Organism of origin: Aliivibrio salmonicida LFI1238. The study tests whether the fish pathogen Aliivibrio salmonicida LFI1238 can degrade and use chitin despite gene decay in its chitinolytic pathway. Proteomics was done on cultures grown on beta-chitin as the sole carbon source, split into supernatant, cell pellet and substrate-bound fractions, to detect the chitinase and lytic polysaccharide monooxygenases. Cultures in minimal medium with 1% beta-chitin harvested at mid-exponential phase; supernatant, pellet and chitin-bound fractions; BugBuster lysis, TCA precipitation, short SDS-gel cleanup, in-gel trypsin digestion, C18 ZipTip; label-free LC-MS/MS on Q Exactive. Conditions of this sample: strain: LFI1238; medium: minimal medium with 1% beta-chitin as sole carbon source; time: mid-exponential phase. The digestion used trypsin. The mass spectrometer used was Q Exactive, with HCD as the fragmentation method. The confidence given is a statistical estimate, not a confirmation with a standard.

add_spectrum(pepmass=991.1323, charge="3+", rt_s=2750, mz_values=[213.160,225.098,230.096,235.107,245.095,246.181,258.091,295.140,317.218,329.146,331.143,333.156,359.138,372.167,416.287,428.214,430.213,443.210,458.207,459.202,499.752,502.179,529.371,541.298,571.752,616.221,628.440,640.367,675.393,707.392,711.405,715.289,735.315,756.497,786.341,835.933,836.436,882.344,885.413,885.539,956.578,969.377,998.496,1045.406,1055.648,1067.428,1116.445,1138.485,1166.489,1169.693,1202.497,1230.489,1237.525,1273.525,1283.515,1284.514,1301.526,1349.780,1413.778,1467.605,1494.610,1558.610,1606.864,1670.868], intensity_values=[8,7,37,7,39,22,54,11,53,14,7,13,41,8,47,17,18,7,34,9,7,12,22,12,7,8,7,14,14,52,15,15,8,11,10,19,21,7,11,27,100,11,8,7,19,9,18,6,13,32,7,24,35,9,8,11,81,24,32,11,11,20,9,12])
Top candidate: GQFSM[+15.9949]EFSHYAPC[+57.0215]PM[+15.9949]NVAEQVIVAVK (confident, 99%)
Chemical formula: C131H199N33O40S3
Precursor mass error: +1.2 ppm
Source protein: Elongation factor G (fusA, B6ENH1)
Residues whose order the peaks leave open: G1-F3, S4-H9, P12-C13, P14-M15, V25-K26
Identified fragments: int(VI) at 213.160, int(SH) at 225.098, int(PC[+57.0215]-CO) at 230.096, int(FS) at 235.107, int(PM[+15.9949]) at 245.095, y2 at 246.181, int(PC[+57.0215]) at 258.091, y3 at 317.218, int(AEQ) at 329.146, b3 at 333.156, int(PM[+15.9949]N) at 359.138, int(FSH) at 372.167, y4 at 416.287, int(VAEQ) at 428.214, int(PM[+15.9949]NV) at 458.207, int(SHYA) at 459.202, int(PC[+57.0215]PM[+15.9949]) at 502.179, y5 at 529.371, int(PC[+57.0215]PM[+15.9949]N) at 616.221, y6 at 628.440, y13-CH4SO^2+ at 675.393, y13^2+ at 707.392, int(PC[+57.0215]PM[+15.9949]NV) at 715.289, y7 at 756.497, y15^2+ at 835.933, y15^2+ M+1 at 836.436, y8 at 885.539, y9 at 956.578, y10 at 1055.648, b9 at 1067.428, b10-CH4SO at 1166.489, y11 at 1169.693, a10 at 1202.497, b10 at 1230.489, b11-CH4SO at 1237.525, a11 at 1273.525, b11-H2O at 1283.515, b11-H2O M+1 at 1284.514, b11 at 1301.526, y13-CH4SO at 1349.780, y13 at 1413.778, b13-CH4SO at 1494.610, b13 at 1558.610, y15-CH4SO at 1606.864, y15 at 1670.868